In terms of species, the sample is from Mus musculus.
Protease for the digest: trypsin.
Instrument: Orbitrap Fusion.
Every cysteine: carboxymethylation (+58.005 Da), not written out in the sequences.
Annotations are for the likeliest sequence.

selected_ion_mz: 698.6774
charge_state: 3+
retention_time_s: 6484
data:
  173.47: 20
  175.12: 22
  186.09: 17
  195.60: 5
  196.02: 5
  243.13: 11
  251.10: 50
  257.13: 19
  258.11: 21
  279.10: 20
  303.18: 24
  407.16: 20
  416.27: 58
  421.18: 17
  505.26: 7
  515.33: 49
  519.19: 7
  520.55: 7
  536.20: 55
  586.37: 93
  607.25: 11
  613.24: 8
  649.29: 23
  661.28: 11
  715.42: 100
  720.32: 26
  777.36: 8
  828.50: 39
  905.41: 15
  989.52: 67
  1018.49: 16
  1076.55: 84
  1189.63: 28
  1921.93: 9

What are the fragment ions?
{"y1 +R": 175.12, "y2 +Q": 303.18, "y3 +L": 416.27, "y4 +V": 515.33, "y5 +A": 586.37, "y6 +E": 715.42, "y7 +L": 828.50, "y8 +C": 989.52, "y9 +S": 1076.55, "y10 +L": 1189.63, "b2 +DY": 279.10, "b3 +Q": 407.16, "b4 +E": 536.20, "b5 +I": 649.29, "b6 +A": 720.32, "b7 +G": 777.36, "b8 +Q": 905.41, "b9 +L": 1018.49, "a2": 251.10, "GQ internal": 186.09, "EI internal": 243.13, "AGQ internal": 257.13, "QE internal": 258.11, "YQE internal": 421.18}

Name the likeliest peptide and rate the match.
1. DYQEIAGQLSCLEAVLQR, probability 99%

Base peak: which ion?
The peak at m/z 715.42 comes from y6, that is, the last 6 residues (EAVLQR), charge 1+.

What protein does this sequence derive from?
Protein PML (Pml, Q60953), residues 312 to 329.

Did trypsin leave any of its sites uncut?
Zero.

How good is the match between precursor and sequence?
Referenced to the computed m/z of 698.6772, the error is +0.2 ppm.